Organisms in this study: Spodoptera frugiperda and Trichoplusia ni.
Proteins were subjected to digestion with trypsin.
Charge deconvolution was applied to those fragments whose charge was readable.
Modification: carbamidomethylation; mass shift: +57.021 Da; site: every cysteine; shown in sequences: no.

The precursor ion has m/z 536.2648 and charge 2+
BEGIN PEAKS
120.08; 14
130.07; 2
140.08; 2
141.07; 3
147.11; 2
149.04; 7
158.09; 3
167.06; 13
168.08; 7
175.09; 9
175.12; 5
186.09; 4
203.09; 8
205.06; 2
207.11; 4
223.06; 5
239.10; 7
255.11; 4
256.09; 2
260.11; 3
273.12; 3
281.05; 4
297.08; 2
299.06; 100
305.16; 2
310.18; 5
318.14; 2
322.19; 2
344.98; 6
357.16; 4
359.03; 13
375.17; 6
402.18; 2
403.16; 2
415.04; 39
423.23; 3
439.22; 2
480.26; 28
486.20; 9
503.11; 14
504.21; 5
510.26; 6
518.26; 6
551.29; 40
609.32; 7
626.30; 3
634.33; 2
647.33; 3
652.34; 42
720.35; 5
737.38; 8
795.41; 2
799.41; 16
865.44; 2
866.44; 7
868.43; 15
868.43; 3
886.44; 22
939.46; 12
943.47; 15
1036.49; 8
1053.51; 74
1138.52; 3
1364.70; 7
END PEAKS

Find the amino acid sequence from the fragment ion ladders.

The precursor at m/z 536.2648, charge 2+, has a neutral mass of 1070.515 Da.

y fragments, read from the C-terminus, starting with one water and one proton (19.018):
y1 175.12: +156.10 = R
y2 322.19: +147.07 = F
y3 423.23: +101.04 = T
y4 480.26: +57.03 = G
y5 551.29: +71.03 = A
y6 652.34: +101.05 = T
y7 799.41: +147.07 = F
y8 886.44: +87.03 = S
y9 943.47: +57.03 = G
Remaining mass between the last y ion and MH+: 128.05 = Q

b-ion ladder, read starting at the N-terminus, from a single proton (1.007):
b2 186.09: +185.08 = a gap consistent with A + N, or G + Q
b3 273.12: +87.03 = S

Matched to QGSFTAGTFR, 1070.515 Da calc.

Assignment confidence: confident
Assignments:
120.08  imm(F)
158.09  a2+
168.08  b2-H2O+
175.12  y1+
186.09  b2+
255.11  b3-H2O+
256.09  b3-NH3+
273.12  b3+
305.16  y2-NH3+
322.19  y2+
402.18  b4-H2O+
403.16  b4-NH3+
423.23  y3+
480.26  y4+
504.21  b5-NH3+
551.29  y5+
634.33  y6-H2O+
652.34  y6+
799.41  y7+
868.43  y8-H2O+
886.44  y8+
943.47  y9+